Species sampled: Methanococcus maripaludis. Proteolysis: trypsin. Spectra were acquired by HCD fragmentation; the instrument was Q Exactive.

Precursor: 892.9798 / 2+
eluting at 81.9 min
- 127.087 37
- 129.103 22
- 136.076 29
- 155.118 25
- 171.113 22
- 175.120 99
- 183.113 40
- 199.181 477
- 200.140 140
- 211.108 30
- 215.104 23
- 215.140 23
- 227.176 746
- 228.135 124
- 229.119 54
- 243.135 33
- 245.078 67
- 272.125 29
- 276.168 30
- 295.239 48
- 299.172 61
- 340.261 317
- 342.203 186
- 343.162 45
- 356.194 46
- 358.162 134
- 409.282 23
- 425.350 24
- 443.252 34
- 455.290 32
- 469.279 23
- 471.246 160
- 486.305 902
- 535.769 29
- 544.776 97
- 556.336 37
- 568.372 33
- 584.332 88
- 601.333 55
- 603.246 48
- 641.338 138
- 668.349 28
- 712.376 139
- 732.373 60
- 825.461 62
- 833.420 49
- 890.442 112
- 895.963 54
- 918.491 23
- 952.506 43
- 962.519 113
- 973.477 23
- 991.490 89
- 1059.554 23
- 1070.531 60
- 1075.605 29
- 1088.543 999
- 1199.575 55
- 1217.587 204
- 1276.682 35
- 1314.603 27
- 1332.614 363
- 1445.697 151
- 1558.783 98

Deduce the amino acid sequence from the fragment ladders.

The 2+ precursor ion, m/z 892.9798, has neutral mass 1783.945 Da.

The y ions, taken from the C-terminus, build up from water plus a proton (19.018):
y1 175.120: +156.102 = R
y2 276.168: +101.048 = T
y4 486.305: +210.137 = perhaps L/I + P (order unknown)
y5 601.333: +115.028 = D
y6 732.373: +131.040 = M
y7 833.420: +101.047 = T
y8 890.442: +57.022 = G
y9 991.490: +101.048 = T
y10 1088.543: +97.053 = P
y11 1217.587: +129.044 = E
y12 1332.614: +115.027 = D
y13 1445.697: +113.083 = L/I
y14 1558.783: +113.086 = L/I
MH+ - last y ion: 226.17 = a gap consistent with L/I + L/I

Starting from a proton (1.007), the b series reads from the N-terminus:
b2 227.176: +226.169 = a gap consistent with L/I + L/I
b3 340.261: +113.085 = L/I
b5 568.372: +228.111 = perhaps D + L/I, or E + V, or M + P (order unknown)

The steps fix <226.169>LLDEPTGTMD<210.137>TR, where a mass stands for residues that they leave open. L stands for leucine or isoleucine, which have the same mass.

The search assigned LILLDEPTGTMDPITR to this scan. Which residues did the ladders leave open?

226.169 Da is LI, whose residues add up to 226.168.
210.137 Da is PI, whose residues add up to 210.137.
Whole peptide: calculated 1783.939 Da, measured 1783.945.

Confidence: 99%
Annotation:
175.12 → y1
199.18 → a2
215.14 → internal IT
227.18 → b2
229.12 → internal LD
245.08 → internal DE
276.17 → y2
340.26 → b3
342.20 → internal LLD
358.16 → internal LDE
455.29 → internal ILLD
469.28 → y4-NH3
471.25 → internal LLDE
486.31 → y4
535.77 → y10-H2O(2+)
544.78 → y10(2+)
568.37 → b5
601.33 → y5
603.25 → internal PTGTMD
732.37 → y6
833.42 → y7
890.44 → y8
973.48 → y9-H2O
991.49 → y9
1070.53 → y10-H2O
1088.54 → y10
1199.58 → y11-H2O
1217.59 → y11
1314.60 → y12-H2O
1332.61 → y12
1445.70 → y13
1558.78 → y14